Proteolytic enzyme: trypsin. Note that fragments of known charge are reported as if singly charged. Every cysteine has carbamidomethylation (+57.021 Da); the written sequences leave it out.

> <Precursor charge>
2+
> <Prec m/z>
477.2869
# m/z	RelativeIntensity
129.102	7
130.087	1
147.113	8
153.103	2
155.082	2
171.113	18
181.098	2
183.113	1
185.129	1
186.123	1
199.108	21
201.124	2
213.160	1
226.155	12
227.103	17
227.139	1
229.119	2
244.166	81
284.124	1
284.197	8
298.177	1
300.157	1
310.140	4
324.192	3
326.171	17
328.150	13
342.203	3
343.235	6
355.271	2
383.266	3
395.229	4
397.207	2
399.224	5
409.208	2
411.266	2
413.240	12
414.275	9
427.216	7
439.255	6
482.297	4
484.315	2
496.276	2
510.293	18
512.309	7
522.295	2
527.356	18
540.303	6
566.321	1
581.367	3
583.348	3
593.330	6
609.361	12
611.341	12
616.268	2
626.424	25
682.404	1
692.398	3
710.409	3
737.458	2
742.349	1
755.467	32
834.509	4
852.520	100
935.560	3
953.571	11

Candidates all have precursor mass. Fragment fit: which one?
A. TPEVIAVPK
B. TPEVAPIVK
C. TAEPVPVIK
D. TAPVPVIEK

A
Number of matched b and y ions: 14 for A, 8 for B, 2 for C and 2 for D.

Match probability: 99%
Fragment annotation: 129.102 is y1-H2O, 130.087 is y1-NH3, 147.113 is y1, 171.113 is a2, 181.098 is b2-H2O, 185.129 is internal-IA, 199.108 is b2, 201.124 is internal-EV-CO, 213.160 is internal-VI, 226.155 is y2-H2O, 227.103 is internal-PE, 227.139 is y2-NH3, 229.119 is internal-EV, 244.166 is y2, 284.197 is internal-VIA, 300.157 is a3, 310.140 is b3-H2O, 324.192 is internal-EVI-H2O, 326.171 is internal-PEV, 328.150 is b3, 342.203 is internal-EVI, 343.235 is y3, 383.266 is internal-VIAV, 399.224 is a4, 409.208 is b4-H2O, 413.240 is internal-EVIA, 414.275 is y4, 427.216 is b4, 439.255 is internal-PEVI, 510.293 is internal-PEVIA, 512.309 is a5, 522.295 is b5-H2O, 527.356 is y5, 540.303 is b5, 583.348 is a6, 593.330 is b6-H2O, 609.361 is internal-PEVIAV, 611.341 is b6, 626.424 is y6, 692.398 is b7-H2O, 710.409 is b7, 737.458 is y7-H2O, 755.467 is y7, 834.509 is y8-H2O, 852.520 is y8, 953.571 is precursor